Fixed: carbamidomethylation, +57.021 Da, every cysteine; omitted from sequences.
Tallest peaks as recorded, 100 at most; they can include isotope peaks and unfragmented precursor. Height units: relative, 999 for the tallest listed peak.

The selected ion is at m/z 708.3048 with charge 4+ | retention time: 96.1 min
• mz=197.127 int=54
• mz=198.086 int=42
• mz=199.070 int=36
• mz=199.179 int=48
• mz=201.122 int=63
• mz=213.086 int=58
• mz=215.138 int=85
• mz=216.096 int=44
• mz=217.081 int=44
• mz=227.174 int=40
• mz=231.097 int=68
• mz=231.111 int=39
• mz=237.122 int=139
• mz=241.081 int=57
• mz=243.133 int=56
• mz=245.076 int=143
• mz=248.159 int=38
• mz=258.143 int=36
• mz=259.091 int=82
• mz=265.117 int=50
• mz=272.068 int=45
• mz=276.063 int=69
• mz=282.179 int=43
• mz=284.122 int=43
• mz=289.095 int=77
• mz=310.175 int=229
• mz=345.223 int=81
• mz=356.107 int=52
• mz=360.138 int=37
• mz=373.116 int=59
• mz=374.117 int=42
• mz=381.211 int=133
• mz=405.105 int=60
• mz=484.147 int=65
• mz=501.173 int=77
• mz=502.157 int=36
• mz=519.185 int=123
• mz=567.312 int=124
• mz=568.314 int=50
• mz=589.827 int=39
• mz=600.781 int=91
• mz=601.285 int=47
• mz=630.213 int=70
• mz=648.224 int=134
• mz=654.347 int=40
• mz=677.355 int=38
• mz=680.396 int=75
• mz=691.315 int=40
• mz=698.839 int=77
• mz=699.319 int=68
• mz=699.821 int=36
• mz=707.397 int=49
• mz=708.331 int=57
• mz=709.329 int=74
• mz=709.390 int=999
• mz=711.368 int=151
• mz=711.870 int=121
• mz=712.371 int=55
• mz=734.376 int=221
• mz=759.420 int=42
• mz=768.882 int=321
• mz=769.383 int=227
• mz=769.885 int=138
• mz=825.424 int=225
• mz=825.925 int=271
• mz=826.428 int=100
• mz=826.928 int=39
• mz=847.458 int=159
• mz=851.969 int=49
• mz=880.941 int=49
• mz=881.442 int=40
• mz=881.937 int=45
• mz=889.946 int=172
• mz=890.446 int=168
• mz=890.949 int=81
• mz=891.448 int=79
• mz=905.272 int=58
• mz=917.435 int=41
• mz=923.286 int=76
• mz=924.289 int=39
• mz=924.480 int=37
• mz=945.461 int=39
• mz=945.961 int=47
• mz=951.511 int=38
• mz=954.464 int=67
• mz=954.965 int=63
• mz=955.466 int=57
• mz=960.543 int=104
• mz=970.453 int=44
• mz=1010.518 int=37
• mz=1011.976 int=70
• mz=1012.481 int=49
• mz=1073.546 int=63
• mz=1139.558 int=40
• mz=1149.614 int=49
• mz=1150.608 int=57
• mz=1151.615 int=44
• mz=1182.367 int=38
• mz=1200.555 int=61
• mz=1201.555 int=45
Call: QCTEECDEELDNEDRNLLSVAYK
Confidence: 90%
PTMs: only the fixed ones
Calculated monoisotopic mass: 2829.2069 Da
Error: -5.9 ppm
Matched intensity: 60%
Bond coverage: 15 of 22
Organism: Sparus aurata
Observed mass: 2829.190 Da
Residues whose order the peaks leave open: Q1-C2, T3-E4, D14-L17, S19-V20, Y22-K23
Annotation: 768.882 = y13++ | 825.925 = y14++ isotope | 310.175 = y2+ | 769.383 = y13++ isotope | 825.424 = y14++ | 889.946 = y15++ | 890.446 = y15++ isotope | 711.368 = y12++ | 245.076 = internal DE | 769.885 = y13++ 2nd isotope | 648.224 = b5+ | 381.211 = y3+ | 567.312 = y5+ | 519.185 = b4+ | 711.870 = y12++ isotope | 826.428 = y14++ 2nd isotope | 215.138 = internal EL-CO | 259.091 = internal EE | 890.949 = y15++ 2nd isotope | 891.448 = y15++ 3rd isotope | 289.095 = b2+ | 501.173 = b4-H2O+ | 923.286 = b7+ | 680.396 = y6+ | 1011.976 = y17++ | 630.213 = b5-H2O+ | 276.063 = internal CD | 231.097 = internal TE | 954.464 = y16++ | 201.122 = internal LS | 954.965 = y16++ isotope | 405.105 = internal ECD | 373.116 = b3-NH3+ | 905.272 = b7-H2O+ | 213.086 = internal TE-H2O | 955.466 = y16++ 2nd isotope | 241.081 = internal EE-H2O | 243.133 = internal EL | 712.371 = y12++ 2nd isotope | 356.107 = internal DEE-H2O | 568.314 = y5+ isotope | 1012.481 = y17++ isotope | 880.941 = y15-H2O++ | 199.179 = internal LL-CO | 945.961 = y16-H2O++ isotope | 272.068 = b2-NH3+ | 881.937 = y15-H2O++ 2nd isotope | 217.081 = internal DE-CO | 374.117 = internal DEE | 227.174 = internal LL | 881.442 = y15-H2O++ isotope | 654.347 = y11++ | 826.928 = y14++ 3rd isotope | 945.461 = y16-H2O++ | 589.827 = y10++ | 924.289 = b7+ isotope | 360.138 = internal TEE | 502.157 = b4-NH3+ | 258.143 = internal SVA

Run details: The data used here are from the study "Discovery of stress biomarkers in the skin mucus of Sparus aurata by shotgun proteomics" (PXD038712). The sample material stems from Sparus aurata. Sample details: material: skin mucus; treatment: hypoxia. Protein cleavage by trypsin. What were the spectra measured on? Q Exactive.